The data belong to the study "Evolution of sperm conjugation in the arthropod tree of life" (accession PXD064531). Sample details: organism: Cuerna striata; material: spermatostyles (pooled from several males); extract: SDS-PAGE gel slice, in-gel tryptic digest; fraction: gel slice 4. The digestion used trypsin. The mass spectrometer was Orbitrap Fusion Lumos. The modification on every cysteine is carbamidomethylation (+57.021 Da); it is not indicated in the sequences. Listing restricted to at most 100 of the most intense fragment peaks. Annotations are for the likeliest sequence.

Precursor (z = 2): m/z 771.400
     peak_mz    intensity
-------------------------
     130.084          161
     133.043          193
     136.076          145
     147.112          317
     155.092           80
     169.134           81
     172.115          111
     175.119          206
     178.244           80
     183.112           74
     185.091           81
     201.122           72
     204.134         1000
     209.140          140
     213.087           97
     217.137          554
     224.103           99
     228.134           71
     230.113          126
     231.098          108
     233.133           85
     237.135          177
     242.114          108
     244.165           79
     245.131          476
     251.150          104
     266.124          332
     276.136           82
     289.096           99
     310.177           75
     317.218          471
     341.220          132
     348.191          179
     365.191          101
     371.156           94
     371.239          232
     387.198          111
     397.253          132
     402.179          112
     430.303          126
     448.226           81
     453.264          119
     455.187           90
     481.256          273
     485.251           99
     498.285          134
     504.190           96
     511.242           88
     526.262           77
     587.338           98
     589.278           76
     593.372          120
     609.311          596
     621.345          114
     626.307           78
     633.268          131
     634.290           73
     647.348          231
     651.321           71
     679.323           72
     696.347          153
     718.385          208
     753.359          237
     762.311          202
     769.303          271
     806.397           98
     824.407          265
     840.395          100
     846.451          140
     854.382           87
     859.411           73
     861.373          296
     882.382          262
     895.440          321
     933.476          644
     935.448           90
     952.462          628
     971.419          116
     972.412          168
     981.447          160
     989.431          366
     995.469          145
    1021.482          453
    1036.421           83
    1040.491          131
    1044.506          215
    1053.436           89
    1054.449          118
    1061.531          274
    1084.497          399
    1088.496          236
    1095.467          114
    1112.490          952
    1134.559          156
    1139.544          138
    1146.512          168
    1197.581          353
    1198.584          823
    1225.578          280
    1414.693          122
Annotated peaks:
204.134: y2
1112.490: b10
1198.584: y11
933.476: y9
952.462: b9
609.311: b5
217.137: a2
245.131: b2
317.218: y3
1084.497: a10
1197.581: a11
266.124: internal-HQ
895.440: b8
147.112: y1
1225.578: b11
1061.531: y10
481.256: b4
824.407: b7
647.348: y6
1044.506: y10-NH3
718.385: y7
133.043: immonium C(cam)
237.135: internal-VH
130.084: y1-NH3
696.347: b6
209.140: internal-VH-CO
846.451: y8
430.303: y4
453.264: a4
1095.467: b10-NH3
402.179: internal-AGCI
365.191: internal-VHQ
289.096: internal-AGC
806.397: b7-H2O
935.448: b9-NH3
448.226: b8++
679.323: b6-NH3
Proposed peptides:
#1 MLVHQSQAGCIIGK (99%)
Matched intensity: 58%
Backbone bonds with an ion: 12 of 13
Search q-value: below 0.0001
Neutral mass: 1540.785 Da